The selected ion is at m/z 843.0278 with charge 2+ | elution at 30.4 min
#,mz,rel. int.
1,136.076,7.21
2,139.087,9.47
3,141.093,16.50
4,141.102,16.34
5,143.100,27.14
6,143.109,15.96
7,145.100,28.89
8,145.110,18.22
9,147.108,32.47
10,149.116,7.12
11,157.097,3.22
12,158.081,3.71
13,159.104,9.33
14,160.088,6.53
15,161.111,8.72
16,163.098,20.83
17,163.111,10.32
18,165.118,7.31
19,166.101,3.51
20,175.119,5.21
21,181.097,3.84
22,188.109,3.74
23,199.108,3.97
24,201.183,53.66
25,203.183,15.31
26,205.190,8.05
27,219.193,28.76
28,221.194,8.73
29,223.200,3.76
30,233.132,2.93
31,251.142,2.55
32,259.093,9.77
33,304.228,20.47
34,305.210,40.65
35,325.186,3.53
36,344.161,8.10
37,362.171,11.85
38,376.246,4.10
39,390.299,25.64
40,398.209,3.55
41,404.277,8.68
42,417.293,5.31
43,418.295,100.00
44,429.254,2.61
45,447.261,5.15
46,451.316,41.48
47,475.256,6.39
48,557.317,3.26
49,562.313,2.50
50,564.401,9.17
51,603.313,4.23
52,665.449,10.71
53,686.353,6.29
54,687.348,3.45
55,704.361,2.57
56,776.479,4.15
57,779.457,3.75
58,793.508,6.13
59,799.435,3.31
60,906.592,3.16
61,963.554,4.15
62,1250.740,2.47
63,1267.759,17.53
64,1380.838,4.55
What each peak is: 136.076 immonium Y | 305.210 whole tag | 344.161 internal-PTY-H2O | 362.171 internal-PTY | 390.299 a1 | 418.295 b1 | 451.316 y1 | 475.256 internal-PTYI | 564.401 y2 | 603.313 internal-PTYIQ | 665.449 y3 | 704.361 internal-PTYIQT | 776.479 y4-NH3 | 779.457 b4 | 793.508 y4 | 906.592 y5 | 1250.740 y8-NH3 | 1267.759 y8
Ranking:
#1 [iTRAQ8plex]-IPTYIQTIK[iTRAQ8plex] (prob. 99%)
Mods: an iTRAQ 8-plex tag on the N-terminus and an iTRAQ 8-plex tag on K9 | Error: +1.5 ppm | Bond coverage: 6 of 8 | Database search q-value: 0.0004 | From protein: Small ribosomal subunit protein uS9 (rpsI, B0JY34) | Residues the ladder does not order: P2-Y4

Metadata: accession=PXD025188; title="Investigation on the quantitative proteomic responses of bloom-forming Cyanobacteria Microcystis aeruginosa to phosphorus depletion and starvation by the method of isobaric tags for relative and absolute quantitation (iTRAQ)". The sample is from Microcystis aeruginosa. Recorded for this sample: strain: FACHB-905; material: cells; medium: BG-11 with varied phosphorus; time: 7 days; mixed conditions: phosphorus 5.4 mg/L (2 replicates), 0.054 mg/L (3 replicates), 0 mg/L (3 replicates); fraction: SCX fraction 5. Cleavage enzyme: trypsin. The instrument was Q Exactive HF, and the fragmentation method was HCD.